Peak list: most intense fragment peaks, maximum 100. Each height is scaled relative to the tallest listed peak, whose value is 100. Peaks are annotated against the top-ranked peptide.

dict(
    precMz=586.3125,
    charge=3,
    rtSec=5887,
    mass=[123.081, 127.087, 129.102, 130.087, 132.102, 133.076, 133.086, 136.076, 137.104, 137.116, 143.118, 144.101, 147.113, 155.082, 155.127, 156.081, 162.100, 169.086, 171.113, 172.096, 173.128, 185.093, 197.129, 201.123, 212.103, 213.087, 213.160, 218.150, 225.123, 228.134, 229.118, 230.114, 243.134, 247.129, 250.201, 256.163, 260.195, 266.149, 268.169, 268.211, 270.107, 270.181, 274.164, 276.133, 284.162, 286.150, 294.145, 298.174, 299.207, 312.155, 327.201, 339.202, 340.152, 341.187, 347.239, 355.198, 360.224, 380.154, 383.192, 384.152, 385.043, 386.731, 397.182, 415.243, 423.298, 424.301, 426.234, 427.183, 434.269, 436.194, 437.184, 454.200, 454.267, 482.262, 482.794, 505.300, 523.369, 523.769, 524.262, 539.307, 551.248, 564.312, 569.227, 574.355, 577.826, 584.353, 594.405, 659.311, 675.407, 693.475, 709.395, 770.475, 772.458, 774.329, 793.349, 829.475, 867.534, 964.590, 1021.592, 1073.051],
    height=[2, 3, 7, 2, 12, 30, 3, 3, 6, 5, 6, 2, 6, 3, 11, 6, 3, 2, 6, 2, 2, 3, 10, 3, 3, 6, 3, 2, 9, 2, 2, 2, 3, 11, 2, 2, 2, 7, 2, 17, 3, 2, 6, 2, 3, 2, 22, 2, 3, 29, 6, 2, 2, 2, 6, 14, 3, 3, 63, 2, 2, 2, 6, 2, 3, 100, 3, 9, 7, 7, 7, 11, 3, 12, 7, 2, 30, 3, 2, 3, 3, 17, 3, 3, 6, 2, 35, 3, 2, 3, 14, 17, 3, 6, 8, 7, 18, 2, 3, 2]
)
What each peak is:
y1-H2O 129.102
y1-NH3 130.087
y1 147.113
a2 197.129
y2-NH3 201.123
y2 218.150
b2 225.123
a3 312.155
b3 340.152
y4 360.224
y9++ 434.269
y10++ 482.794
b6 551.248
y6 574.355
y16++ 709.395
y8 770.475
b9 793.349
y9 867.534
y10 964.590
y11 1021.592
Putative peptide: [Gln->pyro-Glu]-QLDPGGGQGPPPVTLAAAK (almost certain, 99%)
Monoisotopic mass: 1755.9155 Da
Mass error: +0.1 ppm
Matched intensity: 20%
Bonds covered: 11 of 18
Protein: Integrin alpha-3 (ITGA3, P26006)
Organism: Homo sapiens

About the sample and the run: Sample source (organism): Homo sapiens. Experimental condition: method: SILAC-SPROX, Q Exactive; silac mixed cell lines: MCF-7 and MDA-MB-231. Peptides were generated by digestion with trypsin. Fragmented by HCD.